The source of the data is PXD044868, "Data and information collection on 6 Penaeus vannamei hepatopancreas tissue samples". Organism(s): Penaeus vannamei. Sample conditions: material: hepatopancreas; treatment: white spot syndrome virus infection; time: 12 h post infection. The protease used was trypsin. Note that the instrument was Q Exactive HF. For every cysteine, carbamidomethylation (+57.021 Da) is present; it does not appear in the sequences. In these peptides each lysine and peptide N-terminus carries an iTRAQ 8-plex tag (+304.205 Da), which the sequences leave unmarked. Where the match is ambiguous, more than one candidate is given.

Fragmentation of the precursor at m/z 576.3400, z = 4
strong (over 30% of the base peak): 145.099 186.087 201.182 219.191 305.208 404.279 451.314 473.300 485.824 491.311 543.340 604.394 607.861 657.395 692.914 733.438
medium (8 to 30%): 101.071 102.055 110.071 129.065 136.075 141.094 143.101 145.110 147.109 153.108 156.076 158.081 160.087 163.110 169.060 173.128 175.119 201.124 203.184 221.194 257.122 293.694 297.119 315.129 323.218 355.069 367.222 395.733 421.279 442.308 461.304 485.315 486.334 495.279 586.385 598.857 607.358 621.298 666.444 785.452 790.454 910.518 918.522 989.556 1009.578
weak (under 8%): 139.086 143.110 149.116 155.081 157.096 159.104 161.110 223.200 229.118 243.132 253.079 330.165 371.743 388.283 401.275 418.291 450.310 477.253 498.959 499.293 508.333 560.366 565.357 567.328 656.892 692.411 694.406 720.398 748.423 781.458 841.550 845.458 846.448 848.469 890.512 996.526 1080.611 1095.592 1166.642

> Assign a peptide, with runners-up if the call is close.
VSIEGQAVEDSKK (99%)

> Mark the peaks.
607.861 (y5++) | 404.279 (b1) | 491.311 (b2) | 657.395 (y6++) | 451.314 (y1) | 473.300 (b2-H2O) | 604.394 (b3) | 485.824 (y3++) | 733.438 (b4) | 543.340 (y4++) | 186.087 (GQ internal) | 692.914 (y7++) | 102.055 (imm E) | 918.522 (b6) | 586.385 (b3-H2O) | 989.556 (b7) | 598.857 (y5-H2O++) | 785.452 (y9++) | 790.454 (b5) | 297.119 (EGQ-H2O internal) | 201.124 (SI internal) | 442.308 (y2++) | 101.071 (imm Q) | 257.122 (GQA internal) | 173.128 (SI-CO internal) | 315.129 (EGQ internal) | 229.118 (VE internal) | 330.165 (SIE internal) | 748.423 (y8-NH3++) | 243.132 (IE internal)